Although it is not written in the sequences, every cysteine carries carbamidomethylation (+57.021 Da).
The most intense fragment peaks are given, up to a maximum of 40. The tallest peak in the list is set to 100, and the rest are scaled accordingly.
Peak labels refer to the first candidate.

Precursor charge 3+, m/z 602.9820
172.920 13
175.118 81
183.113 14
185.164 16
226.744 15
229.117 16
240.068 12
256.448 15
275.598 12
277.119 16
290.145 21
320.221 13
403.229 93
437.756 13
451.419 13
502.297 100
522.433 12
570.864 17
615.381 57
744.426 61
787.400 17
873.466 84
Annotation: y1 175.118; b2 229.117; FE internal 277.119; y2 290.145; y3 403.229; y4 502.297; y5 615.381; y6 744.426; b7 787.400; y7 873.466
ID: LDSLMNLFEELVIDR (99%)
Elemental formula: C80H131N19O26S; Calculated monoisotopic mass: 1805.9233 Da; Precursor error: +0.5 ppm; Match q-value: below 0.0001; Protein: Chemotaxis protein CheA (cheA, P29072); Protein's organism: Bacillus subtilis; Precursor neutral mass: 1805.924 Da; Stretches of unproven order: L1-D2, S3-L7

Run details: The study's record names Escherichia coli and Bacillus subtilis subsp. subtilis 6051-HGW. Benchmark for protein-based stable isotope probing: Escherichia coli and Bacillus subtilis pure cultures were grown to saturation labeling with glucose in which 0 to 10% was replaced by single-carbon labeled 13C2 glucose (eight levels, triplicate cultures). Proteomes were measured to test algorithms estimating 13C content of peptides. The sample: strain: ATCC 6051; material: cells; medium: Bacillus minimal medium with glucose; treatment: glucose-2-13C labeling; dose: 0% 13C2 glucose (natural abundance). The proteins had been digested by trypsin. Acquired on Q Exactive Plus with HCD.